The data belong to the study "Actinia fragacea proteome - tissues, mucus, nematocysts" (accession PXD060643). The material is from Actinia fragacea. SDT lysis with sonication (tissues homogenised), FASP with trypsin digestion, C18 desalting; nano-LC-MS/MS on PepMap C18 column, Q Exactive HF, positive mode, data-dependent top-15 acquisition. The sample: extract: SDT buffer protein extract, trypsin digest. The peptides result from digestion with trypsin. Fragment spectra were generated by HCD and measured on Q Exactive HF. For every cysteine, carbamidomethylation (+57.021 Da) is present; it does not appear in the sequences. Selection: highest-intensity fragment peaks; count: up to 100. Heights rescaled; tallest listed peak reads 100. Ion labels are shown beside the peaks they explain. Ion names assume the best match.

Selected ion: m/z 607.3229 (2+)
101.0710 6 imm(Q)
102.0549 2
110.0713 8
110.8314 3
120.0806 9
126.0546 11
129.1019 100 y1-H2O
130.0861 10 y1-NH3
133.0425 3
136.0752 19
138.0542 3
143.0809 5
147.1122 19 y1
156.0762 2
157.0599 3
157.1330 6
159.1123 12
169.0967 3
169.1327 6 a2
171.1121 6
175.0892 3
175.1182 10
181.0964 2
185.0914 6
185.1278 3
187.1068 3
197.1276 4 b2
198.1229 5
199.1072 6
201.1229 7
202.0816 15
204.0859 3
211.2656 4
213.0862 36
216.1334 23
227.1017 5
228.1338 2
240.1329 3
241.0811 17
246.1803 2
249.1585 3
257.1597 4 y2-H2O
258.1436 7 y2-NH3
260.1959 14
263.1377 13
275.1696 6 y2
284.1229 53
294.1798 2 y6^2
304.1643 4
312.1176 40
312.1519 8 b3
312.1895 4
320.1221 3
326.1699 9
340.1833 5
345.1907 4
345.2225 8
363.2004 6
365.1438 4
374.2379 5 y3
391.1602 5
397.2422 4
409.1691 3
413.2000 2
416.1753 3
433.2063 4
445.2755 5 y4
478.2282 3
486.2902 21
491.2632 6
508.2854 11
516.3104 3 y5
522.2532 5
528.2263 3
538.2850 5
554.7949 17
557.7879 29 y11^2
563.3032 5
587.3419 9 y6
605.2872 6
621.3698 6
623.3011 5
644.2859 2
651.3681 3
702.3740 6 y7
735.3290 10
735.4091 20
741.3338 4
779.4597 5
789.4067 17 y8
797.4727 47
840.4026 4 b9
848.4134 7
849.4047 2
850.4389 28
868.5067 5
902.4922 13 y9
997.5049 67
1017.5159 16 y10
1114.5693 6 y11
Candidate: VPDLSDAAAVQK
Match confidence: very strong
Theoretical neutral mass: 1212.6350 Da; Error: -3.1 ppm; Matched intensity: 28%; Bond coverage: 11 of 11; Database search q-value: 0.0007; Measured neutral mass: 1212.631 Da; Order not shown by the fragments: none